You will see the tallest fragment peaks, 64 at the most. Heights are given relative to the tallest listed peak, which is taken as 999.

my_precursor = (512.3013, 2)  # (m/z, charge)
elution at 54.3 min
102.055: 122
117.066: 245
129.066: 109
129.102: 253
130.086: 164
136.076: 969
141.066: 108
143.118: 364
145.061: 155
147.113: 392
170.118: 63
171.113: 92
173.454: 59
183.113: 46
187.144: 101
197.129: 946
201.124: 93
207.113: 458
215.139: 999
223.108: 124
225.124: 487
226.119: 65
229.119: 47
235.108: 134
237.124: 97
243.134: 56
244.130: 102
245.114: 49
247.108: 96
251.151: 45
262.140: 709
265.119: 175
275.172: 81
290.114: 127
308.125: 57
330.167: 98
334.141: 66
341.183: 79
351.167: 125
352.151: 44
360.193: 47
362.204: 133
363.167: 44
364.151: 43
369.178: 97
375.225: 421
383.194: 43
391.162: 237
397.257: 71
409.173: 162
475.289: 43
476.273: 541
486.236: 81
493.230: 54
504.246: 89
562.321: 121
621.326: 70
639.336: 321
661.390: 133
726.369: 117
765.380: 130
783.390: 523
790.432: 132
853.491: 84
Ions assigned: none made
Top candidate: unknown
Observed mass: 1022.588 Da

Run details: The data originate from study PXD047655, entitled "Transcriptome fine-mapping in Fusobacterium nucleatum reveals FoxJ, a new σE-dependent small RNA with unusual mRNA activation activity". Derived from Fusobacterium nucleatum subsp. nucleatum ATCC 23726. Gel band excision with in-gel trypsin digestion, or reduction/alkylation, acetone precipitation, Lys-C/trypsin digestion of total protein; nanoLC-MS/MS on Orbitrap Fusion ETD with EASY-nLC 1000; MaxQuant label-free quantification. The sample: strain: ATCC 23726; material: cells; genome: NZ_CP028109.1. Protease: trypsin. Data were collected with HCD fragmentation on Orbitrap Fusion.